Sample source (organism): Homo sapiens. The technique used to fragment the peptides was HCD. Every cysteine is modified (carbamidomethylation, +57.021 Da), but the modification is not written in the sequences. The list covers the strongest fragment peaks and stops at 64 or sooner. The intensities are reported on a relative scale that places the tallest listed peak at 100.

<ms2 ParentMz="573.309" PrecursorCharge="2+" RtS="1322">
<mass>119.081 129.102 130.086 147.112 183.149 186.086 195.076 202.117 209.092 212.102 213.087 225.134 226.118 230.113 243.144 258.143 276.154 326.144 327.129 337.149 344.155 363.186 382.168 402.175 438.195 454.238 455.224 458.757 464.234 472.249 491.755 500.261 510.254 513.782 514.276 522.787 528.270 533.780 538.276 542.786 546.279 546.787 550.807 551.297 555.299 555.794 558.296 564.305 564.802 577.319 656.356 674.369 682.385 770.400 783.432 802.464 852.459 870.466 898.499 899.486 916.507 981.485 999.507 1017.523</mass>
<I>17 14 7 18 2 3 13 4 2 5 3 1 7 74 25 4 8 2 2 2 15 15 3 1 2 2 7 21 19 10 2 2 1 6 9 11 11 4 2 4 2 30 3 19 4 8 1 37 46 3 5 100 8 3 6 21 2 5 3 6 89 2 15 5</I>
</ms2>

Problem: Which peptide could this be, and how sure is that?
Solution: TQNKPITSEK - confident, 99%

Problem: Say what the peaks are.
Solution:
m/z 147.112: y1
m/z 276.154: y2
m/z 363.186: y3
m/z 464.234: y4
m/z 577.319: y5
m/z 674.369: y6
m/z 802.464: y7
m/z 916.507: y8
m/z 458.757: y8^2+
m/z 522.787: y9^2+
m/z 230.113: b2
m/z 344.155: b3
m/z 472.249: b4
m/z 682.385: b6
m/z 783.432: b7
m/z 870.466: b8
m/z 999.507: b9
m/z 500.261: b9^2+
m/z 129.102: y1-H2O
m/z 130.086: y1-NH3
m/z 258.143: y2-H2O
m/z 656.356: y6-H2O
m/z 898.499: y8-H2O
m/z 899.486: y8-NH3
m/z 513.782: y9-H2O^2+
m/z 514.276: y9-NH3^2+
m/z 212.102: b2-H2O
m/z 213.087: b2-NH3
m/z 326.144: b3-H2O
m/z 327.129: b3-NH3
m/z 454.238: b4-H2O
m/z 455.224: b4-NH3
m/z 551.297: b5-H2O
m/z 852.459: b8-H2O
m/z 202.117: a2
m/z 564.305: precursor-H2O^2+
m/z 564.802: precursor-NH3^2+
m/z 243.144: internal NK